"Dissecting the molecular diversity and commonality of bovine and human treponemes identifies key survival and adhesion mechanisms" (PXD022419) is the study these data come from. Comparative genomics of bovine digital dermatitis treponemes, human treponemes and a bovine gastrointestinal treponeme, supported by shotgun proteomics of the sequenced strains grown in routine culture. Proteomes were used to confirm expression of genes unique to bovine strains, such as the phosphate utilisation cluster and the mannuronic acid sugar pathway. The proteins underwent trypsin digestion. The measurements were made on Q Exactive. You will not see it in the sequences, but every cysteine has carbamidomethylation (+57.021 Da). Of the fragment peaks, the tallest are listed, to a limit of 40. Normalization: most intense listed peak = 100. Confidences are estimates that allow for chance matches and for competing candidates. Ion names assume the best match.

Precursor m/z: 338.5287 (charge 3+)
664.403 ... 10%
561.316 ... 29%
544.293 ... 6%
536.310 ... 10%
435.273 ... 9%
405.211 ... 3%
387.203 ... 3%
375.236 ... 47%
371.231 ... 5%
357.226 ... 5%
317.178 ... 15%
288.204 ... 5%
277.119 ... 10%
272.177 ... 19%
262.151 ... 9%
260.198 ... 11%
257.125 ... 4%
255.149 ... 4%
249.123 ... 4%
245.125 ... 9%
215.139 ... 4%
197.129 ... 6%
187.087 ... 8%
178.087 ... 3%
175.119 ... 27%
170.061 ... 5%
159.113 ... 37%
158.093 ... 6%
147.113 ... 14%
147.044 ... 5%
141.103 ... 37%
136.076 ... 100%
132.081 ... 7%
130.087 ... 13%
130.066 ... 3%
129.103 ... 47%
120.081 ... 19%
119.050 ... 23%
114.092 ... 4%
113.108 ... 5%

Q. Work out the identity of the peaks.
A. 120.081 (immonium F), 129.103 (y1-H2O), 130.087 (y1-NH3), 136.076 (immonium Y), 147.113 (y1), 260.198 (y2), 371.231 (y3-H2O), 375.236 (int VKF), 387.203 (int KFE-H2O), 405.211 (int KFE), 536.310 (y4), 664.403 (y5)

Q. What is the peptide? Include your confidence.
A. YSVKFEIK - near certain